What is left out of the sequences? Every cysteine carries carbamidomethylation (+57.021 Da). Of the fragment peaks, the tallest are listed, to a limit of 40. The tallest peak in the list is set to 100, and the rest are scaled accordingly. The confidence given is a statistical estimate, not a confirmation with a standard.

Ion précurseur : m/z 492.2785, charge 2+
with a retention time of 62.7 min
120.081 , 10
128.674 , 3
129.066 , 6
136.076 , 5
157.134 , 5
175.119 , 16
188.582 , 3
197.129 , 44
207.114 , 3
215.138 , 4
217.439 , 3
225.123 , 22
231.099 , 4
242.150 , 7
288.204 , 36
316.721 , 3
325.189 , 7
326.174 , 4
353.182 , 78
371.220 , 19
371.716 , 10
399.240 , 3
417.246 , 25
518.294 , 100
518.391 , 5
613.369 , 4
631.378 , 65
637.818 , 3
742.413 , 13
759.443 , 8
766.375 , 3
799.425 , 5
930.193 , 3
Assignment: [Gln->pyro-Glu]-QLQLTEIR (leaning)
Observed mass: 982.542 Da
Peaks accounted for: 175.119 is y_1+, 197.129 is a_2+, 207.114 is b_2-H2O+, 215.138 is internal LT, 225.123 is b_2+, 231.099 is internal TE, 242.150 is internal LQ, 288.204 is y_2+, 325.189 is a_3+, 353.182 is b_3+, 371.220 is y_6-H2O++, 399.240 is y_3-H2O+, 417.246 is y_3+, 518.294 is y_4+, 613.369 is y_5-H2O+, 631.378 is y_5+, 742.413 is y_6-NH3+, 759.443 is y_6+

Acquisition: The study covers Lathyrus oleraceus and Aspergillus oryzae RIB40. Sample details: material: aqueous extract of colonized pea; time: 7 days; medium: whole yellow pea (solid-state fermentation). Digestion enzyme: trypsin. Acquisition was done on Orbitrap Exploris 480.